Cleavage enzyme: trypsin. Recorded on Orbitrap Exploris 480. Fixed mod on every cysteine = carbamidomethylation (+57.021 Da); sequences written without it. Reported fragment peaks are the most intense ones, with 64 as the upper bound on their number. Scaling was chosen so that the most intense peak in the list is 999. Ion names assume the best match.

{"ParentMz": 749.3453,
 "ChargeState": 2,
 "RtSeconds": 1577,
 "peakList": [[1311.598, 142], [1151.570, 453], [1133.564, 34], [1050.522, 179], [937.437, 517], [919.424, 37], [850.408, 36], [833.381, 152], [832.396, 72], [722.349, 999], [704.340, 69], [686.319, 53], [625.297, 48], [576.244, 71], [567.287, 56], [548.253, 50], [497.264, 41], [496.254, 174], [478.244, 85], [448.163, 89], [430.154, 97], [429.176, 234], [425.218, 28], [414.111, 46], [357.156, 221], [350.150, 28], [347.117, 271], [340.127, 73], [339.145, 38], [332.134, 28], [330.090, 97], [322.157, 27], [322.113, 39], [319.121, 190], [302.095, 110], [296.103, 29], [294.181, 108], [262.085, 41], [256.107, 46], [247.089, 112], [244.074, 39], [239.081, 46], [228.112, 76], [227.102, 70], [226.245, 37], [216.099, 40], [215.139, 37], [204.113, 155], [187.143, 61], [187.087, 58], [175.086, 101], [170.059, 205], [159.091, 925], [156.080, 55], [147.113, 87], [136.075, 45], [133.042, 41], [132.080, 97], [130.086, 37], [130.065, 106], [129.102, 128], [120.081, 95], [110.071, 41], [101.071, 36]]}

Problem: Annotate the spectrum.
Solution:
m/z 101.07: Q immonium
m/z 120.08: F immonium
m/z 129.10: y1-H2O
m/z 130.09: y1-NH3
m/z 133.04: C(cam) immonium
m/z 147.11: y1
m/z 159.09: W immonium
m/z 187.14: internal-TI-CO
m/z 215.14: internal-TI
m/z 216.10: internal-SQ
m/z 227.10: internal-PE
m/z 244.07: internal-CT-H2O
m/z 262.09: internal-CT
m/z 294.18: y2
m/z 319.12: a2
m/z 322.16: internal-W(ox)F-CO
m/z 347.12: b2
m/z 350.15: internal-W(ox)F
m/z 429.18: internal-PEW(ox)
m/z 430.15: b3-H2O
m/z 448.16: b3
m/z 478.24: y3-H2O
m/z 496.25: y3
m/z 567.29: y9-H2O(2+)
m/z 576.24: internal-PEW(ox)F
m/z 625.30: y4
m/z 704.34: y5-H2O
m/z 722.35: y5
m/z 832.40: y6-H2O
m/z 833.38: y6-NH3
m/z 850.41: y6
m/z 919.42: y7-H2O
m/z 937.44: y7
m/z 1050.52: y8
m/z 1133.56: y9-H2O
m/z 1151.57: y9
m/z 1311.60: y10

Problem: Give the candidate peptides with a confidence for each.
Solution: WCTISQPEW(ox)FK
How sure: 90%

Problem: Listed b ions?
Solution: b2 and b3.

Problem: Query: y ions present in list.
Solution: y1, y2, y3, y4, y5, y6, y7, y8, y9 and y10.

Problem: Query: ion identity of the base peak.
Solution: That's y5 at m/z 722.349, in other words the last 5 residues (PEWFK), charge 1+.

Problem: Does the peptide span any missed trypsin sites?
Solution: No site was missed.